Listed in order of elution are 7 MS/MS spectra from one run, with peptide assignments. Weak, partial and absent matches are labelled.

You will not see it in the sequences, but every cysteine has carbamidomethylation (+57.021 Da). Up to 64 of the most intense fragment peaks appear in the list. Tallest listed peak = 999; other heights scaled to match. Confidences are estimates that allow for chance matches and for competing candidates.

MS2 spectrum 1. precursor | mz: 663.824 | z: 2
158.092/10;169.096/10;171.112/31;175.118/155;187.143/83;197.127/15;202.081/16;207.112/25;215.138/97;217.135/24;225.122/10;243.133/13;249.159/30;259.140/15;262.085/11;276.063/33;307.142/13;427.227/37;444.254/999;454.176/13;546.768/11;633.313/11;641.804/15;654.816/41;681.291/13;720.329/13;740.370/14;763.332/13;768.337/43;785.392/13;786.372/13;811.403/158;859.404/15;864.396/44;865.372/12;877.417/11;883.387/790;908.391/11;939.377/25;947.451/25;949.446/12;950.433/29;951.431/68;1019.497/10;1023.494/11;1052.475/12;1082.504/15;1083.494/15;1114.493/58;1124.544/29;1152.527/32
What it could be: no confident match
Precursor neutral mass: 1325.633 Da

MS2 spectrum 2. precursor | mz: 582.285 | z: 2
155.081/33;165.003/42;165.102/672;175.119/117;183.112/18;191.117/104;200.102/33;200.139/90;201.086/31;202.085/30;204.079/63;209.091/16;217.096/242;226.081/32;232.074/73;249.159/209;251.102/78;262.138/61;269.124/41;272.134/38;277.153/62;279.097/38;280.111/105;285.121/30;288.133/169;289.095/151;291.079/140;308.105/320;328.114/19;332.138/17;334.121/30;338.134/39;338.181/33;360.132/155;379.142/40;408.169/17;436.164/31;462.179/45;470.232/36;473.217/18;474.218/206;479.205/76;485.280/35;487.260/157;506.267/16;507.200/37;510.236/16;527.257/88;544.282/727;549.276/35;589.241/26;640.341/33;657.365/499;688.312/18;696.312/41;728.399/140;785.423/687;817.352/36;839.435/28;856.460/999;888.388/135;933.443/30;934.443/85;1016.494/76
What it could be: unidentified
Precursor neutral mass: 1162.555 Da

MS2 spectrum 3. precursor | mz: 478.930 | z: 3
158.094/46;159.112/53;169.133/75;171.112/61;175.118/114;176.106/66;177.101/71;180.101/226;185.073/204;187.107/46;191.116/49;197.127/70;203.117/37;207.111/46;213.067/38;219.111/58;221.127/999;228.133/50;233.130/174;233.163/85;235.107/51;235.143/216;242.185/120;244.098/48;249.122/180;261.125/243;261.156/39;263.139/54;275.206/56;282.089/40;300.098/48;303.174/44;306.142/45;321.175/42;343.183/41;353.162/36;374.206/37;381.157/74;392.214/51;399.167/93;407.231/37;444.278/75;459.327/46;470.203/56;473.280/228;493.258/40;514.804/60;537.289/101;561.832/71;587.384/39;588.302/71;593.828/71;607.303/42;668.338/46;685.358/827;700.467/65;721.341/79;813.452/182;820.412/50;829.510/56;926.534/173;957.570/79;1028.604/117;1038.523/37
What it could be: none found
Precursor neutral mass: 1433.768 Da

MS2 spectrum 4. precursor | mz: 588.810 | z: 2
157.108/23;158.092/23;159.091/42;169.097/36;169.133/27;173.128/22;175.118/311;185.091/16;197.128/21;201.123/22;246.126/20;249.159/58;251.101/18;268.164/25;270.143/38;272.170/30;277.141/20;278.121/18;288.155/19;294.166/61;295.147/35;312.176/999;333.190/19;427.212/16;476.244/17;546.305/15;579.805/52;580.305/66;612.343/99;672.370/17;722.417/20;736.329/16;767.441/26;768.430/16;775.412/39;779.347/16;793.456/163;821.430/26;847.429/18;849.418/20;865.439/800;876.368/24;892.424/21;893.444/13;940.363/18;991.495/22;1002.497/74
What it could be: no peptide assigned
Precursor neutral mass: 1175.605 Da

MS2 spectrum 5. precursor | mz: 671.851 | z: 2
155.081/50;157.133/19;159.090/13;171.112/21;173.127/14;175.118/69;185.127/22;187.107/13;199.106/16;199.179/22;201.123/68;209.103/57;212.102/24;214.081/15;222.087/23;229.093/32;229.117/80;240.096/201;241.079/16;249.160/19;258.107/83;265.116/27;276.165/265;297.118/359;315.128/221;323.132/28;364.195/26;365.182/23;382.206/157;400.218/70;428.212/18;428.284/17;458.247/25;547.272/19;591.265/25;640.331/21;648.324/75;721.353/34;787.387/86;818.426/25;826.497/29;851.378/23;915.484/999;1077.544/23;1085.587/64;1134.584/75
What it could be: unknown
Precursor neutral mass: 1341.687 Da

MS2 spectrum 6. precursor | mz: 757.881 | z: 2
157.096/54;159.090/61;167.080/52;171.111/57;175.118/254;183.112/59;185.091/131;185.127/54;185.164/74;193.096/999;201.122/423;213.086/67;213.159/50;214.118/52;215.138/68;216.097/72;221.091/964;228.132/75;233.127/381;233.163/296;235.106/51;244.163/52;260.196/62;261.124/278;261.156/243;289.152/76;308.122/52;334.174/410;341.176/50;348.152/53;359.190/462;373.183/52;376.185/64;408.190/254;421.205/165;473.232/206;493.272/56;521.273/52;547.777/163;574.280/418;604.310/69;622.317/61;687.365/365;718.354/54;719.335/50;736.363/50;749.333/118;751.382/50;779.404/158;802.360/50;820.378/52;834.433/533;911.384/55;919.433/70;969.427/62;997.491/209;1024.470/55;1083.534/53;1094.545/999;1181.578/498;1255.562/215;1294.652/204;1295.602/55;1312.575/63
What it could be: no reliable match
Precursor neutral mass: 1513.747 Da

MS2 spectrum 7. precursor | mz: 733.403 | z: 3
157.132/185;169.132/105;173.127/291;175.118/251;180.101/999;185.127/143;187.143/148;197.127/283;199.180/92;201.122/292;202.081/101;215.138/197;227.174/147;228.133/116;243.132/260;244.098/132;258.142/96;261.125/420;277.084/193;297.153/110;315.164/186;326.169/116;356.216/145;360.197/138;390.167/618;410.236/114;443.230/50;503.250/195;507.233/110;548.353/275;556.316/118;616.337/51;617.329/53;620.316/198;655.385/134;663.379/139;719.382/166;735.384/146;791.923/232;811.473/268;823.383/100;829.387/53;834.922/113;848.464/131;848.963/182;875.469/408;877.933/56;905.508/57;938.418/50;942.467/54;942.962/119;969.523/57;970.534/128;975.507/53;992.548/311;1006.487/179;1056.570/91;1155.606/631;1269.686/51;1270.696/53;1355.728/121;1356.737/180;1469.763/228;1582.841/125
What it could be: no reliable match
Precursor neutral mass: 2197.187 Da

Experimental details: Cleaved with trypsin. The mass spectrometer used for acquisition was Q Exactive.